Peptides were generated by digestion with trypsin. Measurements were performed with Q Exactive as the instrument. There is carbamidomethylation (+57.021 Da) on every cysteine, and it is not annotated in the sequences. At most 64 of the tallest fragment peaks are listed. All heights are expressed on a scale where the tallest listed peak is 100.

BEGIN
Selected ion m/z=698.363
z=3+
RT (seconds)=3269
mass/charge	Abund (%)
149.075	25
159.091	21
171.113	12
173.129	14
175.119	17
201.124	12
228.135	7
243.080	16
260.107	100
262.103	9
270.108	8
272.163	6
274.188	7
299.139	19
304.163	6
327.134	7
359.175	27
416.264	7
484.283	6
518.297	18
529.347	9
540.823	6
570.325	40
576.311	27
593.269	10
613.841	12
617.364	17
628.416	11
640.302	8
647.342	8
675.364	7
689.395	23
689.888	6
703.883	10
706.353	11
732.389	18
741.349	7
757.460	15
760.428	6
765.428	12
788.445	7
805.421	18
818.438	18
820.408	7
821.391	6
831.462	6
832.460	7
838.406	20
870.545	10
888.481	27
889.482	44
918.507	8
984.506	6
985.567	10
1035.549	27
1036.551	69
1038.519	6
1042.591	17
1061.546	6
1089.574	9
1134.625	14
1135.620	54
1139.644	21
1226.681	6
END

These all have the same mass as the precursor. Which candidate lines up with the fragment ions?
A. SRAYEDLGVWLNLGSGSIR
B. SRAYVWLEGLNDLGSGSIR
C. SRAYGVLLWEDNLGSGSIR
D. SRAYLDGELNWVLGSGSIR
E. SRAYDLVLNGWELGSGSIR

E (SRAYDLVLNGWELGSGSIR). The counts of b and y ions that match are 3 for A, 3 for B, 3 for C, 4 for D and 10 for E.

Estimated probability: 0.99
Fragment assignments: {"159.09": "W immonium", "175.12": "y1", "576.31": "y6", "593.27": "b5", "689.40": "y7", "706.35": "b6", "805.42": "b7", "818.44": "y8", "918.51": "b8", "1061.55": "y10", "1089.57": "b10"}
Another precursor seems to contribute: MQVFGVDVGGSGIK, charge 2, m/z 697.36; its peaks: b2 260.11, b3 359.18, y6 518.30, y7 617.36, y8 732.39, y9 831.46, y10 888.48, y11 1035.55, y12 1134.63